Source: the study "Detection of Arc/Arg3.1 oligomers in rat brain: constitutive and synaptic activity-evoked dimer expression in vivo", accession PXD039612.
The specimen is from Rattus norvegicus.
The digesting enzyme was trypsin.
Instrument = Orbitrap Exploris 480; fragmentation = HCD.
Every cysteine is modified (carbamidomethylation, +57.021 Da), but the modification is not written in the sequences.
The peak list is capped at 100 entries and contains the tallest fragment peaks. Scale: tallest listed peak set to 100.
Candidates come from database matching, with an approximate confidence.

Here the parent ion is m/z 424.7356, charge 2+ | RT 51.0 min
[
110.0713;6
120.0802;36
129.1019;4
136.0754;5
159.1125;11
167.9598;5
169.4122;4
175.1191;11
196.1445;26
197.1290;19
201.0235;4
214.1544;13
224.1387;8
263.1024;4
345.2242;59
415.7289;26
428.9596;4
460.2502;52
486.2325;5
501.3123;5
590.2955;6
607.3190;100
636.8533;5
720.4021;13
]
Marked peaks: y1 at 175.1191; y3 at 345.2242; y4 at 460.2502; y5 at 607.3190; y6 at 720.4021; y5-NH3 at 590.2955; b2-H2O at 224.1387; b4-H2O at 486.2325; a2 at 214.1544; prec-H2O^2+ at 415.7289; internal FN[+0.9840] at 263.1024; F immonium at 120.0802
Assignment: QLFN[+0.9840]GLR
Reliability: confident, 99%
Mods: deamidation on N4
Calculated mass: 847.4552 Da
Precursor error: +1.7 ppm
Intensity explained: 77%
Bond coverage: 5 of 6
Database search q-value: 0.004
Protein's organism: Rattus norvegicus
Measured neutral mass: 847.457 Da
Residues the ladder does not order: G5-L6